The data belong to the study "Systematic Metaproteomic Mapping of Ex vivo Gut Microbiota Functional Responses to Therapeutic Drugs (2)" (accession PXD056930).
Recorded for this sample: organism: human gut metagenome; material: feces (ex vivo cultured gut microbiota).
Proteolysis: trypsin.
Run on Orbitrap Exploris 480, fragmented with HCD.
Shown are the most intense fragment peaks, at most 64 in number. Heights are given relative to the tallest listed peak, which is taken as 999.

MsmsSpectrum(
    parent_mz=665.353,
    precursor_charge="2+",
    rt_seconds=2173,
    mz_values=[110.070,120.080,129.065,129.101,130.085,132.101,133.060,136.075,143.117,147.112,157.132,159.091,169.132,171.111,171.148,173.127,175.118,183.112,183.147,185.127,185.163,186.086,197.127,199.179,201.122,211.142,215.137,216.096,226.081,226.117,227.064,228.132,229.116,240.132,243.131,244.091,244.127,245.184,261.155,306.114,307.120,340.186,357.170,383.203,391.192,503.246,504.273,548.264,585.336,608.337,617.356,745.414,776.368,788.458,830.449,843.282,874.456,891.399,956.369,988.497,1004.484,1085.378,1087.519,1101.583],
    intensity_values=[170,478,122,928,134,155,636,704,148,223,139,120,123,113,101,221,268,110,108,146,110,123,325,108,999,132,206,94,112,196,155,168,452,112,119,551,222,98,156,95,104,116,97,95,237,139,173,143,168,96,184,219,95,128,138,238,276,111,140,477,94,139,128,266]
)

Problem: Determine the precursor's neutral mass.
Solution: 1328.691 Da [(m/z − 1.00728) × 2].

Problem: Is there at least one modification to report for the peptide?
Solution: No, nothing to report.

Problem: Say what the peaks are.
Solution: y1 = 175.118, a2 = 201.122, b2 = 229.116, y3 = 391.192, y4 = 504.273, y5 = 617.356, y6 = 745.414, y7 = 874.456, y8 = 988.497, y9 = 1101.583

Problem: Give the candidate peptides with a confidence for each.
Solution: DILNEQLISER - very high

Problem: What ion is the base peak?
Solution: You are looking at a2 at m/z 201.122, which corresponds to the first 2 residues (DI), charge 1+, minus CO.